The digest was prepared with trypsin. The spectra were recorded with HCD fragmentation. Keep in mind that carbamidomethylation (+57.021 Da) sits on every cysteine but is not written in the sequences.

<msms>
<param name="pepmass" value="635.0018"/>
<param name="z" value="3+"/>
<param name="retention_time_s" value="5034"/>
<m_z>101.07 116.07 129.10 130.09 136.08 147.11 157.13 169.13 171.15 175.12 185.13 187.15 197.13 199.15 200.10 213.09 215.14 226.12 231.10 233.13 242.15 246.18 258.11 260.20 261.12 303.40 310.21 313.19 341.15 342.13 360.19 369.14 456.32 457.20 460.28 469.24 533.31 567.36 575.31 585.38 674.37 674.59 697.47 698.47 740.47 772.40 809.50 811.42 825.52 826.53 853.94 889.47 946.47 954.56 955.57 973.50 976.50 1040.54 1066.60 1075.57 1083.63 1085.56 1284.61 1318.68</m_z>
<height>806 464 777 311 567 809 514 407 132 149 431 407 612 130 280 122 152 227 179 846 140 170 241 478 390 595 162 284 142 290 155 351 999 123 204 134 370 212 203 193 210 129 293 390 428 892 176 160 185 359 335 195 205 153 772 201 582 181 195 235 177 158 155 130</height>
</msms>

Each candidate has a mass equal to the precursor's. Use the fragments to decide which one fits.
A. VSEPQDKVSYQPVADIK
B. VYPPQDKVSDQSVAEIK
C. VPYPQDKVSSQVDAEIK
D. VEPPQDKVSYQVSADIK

C fits best. Matched b and y ion counts: 2 for A, 9 for B, 13 for C and 2 for D.

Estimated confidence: 99%
Fragment annotation: 101.07 [immonium Q], 129.10 [y1-H2O], 130.09 [y1-NH3], 136.08 [immonium Y], 147.11 [y1], 169.13 [a2], 197.13 [b2], 260.20 [y2], 341.15 [internal PQD], 360.19 [b3], 460.28 [y4], 469.24 [internal PQDK], 575.31 [y5], 674.37 [y6], 772.40 [y14²⁺], 853.94 [y15²⁺], 889.47 [y8], 976.50 [y9], 1075.57 [y10], 1318.68 [y12]
Apparently also in the isolation window: LAQEQIQPLVK (2+, m/z 633.88): 185.13 [b2], 246.18 [y2], 313.19 [b3], 456.32 [y4], 697.47 [y6], 825.52 [y7], 954.56 [y8]